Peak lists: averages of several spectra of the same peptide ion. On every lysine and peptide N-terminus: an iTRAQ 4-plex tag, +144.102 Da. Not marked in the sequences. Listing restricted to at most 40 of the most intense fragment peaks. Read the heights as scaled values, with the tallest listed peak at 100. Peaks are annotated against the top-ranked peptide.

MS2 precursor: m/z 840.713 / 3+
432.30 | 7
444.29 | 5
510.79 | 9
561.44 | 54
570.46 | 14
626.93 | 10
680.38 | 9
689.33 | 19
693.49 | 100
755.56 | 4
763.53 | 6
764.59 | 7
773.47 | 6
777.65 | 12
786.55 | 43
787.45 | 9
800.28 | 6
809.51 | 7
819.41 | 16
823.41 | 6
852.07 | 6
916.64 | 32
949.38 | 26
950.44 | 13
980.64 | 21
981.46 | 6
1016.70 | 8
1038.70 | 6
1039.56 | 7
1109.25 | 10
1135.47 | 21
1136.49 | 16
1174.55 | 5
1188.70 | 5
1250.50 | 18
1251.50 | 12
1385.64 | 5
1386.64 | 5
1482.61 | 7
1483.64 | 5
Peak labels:
432.30: y3
444.29: b3
510.79: b9-H2O++
561.44: y4 or b10-H2O++
570.46: b10++
626.93: b11-H2O++
680.38: b5
689.33: y5
693.49: b12++
777.65: y12++ or b13-H2O++
786.55: b13++
800.28: y6-H2O
809.51: b6
852.07: b14++
916.64: b15++
949.38: y7
950.44: y7 M+1
980.64: b16++ or y16-H2O++
1109.25: b18++
1135.47: y8
1136.49: y8 M+1
1250.50: y9
1251.50: y9 M+1
1385.64: b12
1386.64: b12 M+1
1482.61: y11
1483.64: y11 M+1
Possible sequences:
* IGEVHEGTATMDWMEQEQER [0.99]
Modified residues: only the fixed ones | Bond coverage: 12 of 19 | From protein: Elongation factor G, chloroplastic (CPEFG, Q9SI75) | Position in protein: 126-145 | Taxon: Arabidopsis thaliana

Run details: Sample from Arabidopsis thaliana. Fragmentation method: CID. Low-resolution MS/MS; allow 0.5 m/z on fragment masses.